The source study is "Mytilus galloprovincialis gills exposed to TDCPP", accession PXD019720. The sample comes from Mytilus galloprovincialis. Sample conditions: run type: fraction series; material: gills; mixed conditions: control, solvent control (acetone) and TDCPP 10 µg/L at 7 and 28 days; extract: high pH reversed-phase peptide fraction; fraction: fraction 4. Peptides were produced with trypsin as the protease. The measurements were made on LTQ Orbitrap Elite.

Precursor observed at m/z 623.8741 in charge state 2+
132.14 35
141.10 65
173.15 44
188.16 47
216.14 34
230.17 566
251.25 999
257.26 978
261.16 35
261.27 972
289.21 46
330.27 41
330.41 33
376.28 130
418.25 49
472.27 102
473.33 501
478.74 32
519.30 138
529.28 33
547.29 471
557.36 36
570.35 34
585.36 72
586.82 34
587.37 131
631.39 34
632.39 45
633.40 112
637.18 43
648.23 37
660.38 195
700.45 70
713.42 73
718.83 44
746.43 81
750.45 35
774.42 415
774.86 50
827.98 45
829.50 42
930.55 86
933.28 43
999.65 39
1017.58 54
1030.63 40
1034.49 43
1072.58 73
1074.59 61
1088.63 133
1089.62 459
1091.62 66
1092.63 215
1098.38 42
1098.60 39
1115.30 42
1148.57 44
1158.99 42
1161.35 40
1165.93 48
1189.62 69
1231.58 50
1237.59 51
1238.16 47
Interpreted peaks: 376.28 -> y1, 473.33 -> y2, 587.37 -> y3, 700.45 -> y4, 829.50 -> y5, 930.55 -> y6, 418.25 -> b2, 547.29 -> b3, 660.38 -> b4, 774.42 -> b5, 570.35 -> y3-NH3, 529.28 -> b3-H2O, 289.21 -> a1, 519.30 -> a3, 632.39 -> a4, 746.43 -> a5, 230.17 -> intact tag
Candidate: [+229.1629]-STEINPK[+229.1629] - 99%
Calculated mass: 1245.7334 Da
Error: +0.2 ppm
Matched intensity: 34%
Cleavages seen: 6 of 6
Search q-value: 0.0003
Order not fixed by the main ion series: none